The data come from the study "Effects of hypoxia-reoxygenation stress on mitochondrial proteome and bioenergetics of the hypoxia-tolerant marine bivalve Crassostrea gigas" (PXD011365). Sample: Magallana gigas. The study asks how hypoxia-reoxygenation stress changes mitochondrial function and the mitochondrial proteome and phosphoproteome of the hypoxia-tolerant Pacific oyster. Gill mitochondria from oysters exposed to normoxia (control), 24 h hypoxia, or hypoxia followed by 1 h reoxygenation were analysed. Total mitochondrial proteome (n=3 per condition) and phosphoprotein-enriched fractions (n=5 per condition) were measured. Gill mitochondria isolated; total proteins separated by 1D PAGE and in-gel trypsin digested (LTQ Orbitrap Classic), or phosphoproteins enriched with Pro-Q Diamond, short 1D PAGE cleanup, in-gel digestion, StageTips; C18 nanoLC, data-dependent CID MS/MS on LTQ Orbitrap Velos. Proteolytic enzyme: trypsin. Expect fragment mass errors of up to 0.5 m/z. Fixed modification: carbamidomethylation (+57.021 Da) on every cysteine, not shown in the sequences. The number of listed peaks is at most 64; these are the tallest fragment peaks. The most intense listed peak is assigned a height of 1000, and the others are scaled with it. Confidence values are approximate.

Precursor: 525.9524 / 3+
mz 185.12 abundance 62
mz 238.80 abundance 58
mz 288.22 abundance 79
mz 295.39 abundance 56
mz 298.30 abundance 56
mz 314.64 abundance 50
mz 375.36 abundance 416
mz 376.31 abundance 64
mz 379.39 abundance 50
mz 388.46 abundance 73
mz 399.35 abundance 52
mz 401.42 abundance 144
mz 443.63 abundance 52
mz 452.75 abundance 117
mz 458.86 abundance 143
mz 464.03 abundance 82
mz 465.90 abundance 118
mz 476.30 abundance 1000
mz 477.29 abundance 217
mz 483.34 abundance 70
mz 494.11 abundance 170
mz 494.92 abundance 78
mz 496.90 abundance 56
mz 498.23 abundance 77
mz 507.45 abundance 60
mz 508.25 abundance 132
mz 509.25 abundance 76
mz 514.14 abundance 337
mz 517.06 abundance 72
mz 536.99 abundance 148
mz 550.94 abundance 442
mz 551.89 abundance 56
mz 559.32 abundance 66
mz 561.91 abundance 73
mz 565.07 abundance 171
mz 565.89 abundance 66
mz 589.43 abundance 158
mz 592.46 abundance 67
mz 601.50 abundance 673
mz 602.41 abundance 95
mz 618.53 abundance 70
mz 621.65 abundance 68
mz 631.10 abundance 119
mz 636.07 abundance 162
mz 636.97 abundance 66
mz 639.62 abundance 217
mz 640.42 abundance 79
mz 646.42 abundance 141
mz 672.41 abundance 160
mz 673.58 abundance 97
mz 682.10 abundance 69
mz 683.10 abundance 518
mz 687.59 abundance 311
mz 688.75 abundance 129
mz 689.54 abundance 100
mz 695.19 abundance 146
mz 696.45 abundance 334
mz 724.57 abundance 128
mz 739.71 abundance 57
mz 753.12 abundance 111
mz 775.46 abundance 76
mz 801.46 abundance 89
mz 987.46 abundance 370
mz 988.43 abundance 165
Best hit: ALLTCIEEGITSIR
Estimated confidence: confident
Modified residues: only the fixed ones
Molecular formula: C67H118N18O23S
Monoisotopic mass: 1574.8338 Da
Error: +1.0 ppm
Matched intensity: 59%
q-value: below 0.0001
Measured neutral mass: 1574.835 Da
Fragment matches:
  185.12 b2
  238.80 y4²⁺
  288.22 y2
  295.39 y5²⁺
  298.30 b3
  375.36 y3
  376.31 y3+i
  388.46 y7²⁺
  399.35 b4
  401.42 b7²⁺
  452.75 y8²⁺
  465.90 b8²⁺
  476.30 y4
  477.29 y4+i
  550.94 b10²⁺
  559.32 b5
  589.43 y5
  592.46 b11-H2O²⁺
  601.50 b11²⁺
  636.07 b12-H2O²⁺
  646.42 y6
  672.41 b6
  687.59 y12-H2O²⁺
  696.45 y12²⁺
  753.12 y13²⁺
  775.46 y7
  801.46 b7
  987.46 b9
  988.43 b9+i